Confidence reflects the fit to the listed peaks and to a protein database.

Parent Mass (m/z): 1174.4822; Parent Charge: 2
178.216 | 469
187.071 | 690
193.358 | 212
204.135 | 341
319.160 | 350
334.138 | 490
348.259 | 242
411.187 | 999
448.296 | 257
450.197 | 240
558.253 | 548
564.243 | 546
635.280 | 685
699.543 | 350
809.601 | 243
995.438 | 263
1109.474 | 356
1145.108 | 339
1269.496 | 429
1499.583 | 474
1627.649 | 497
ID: [Gln->pyro-Glu]-QIGEFYGATEC[Carbamidomethyl]NC[Carbamidomethyl]SIANMDGK 0.99
Formula: C97H146N26O36S3; Error: -2.4 ppm; Intensity explained: 77%; Bond coverage: 12 of 20; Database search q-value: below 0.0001; Protein: Long-chain fatty acid transport protein 1 (SLC27A1, Q6PCB7); Location: 382-402; Observed mass: 2346.950 Da; Residues the ladder does not order: Q1-E4, G7-A8, T9-E10, C13-I15, G20-K21
Peaks accounted for: 411.187 b4+; 187.071 internal GE; 635.280 y6+; 558.253 b5+; 564.243 y5+; 1627.649 y15+; 334.138 internal GEF; 1499.583 y13+; 1269.496 y11+; 1109.474 y10+; 319.160 y3+; 204.135 y2+; 995.438 y9+; 450.197 y4+

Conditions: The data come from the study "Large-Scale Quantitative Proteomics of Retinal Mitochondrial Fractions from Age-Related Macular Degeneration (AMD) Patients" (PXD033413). Organism of origin: Homo sapiens. Conditions of this sample: material: retinal pigment epithelium, organelle-enriched fraction; clinical group: early AMD (Minnesota Grading System stage 2). Proteolysis: trypsin. Spectra were acquired on Orbitrap Fusion Lumos.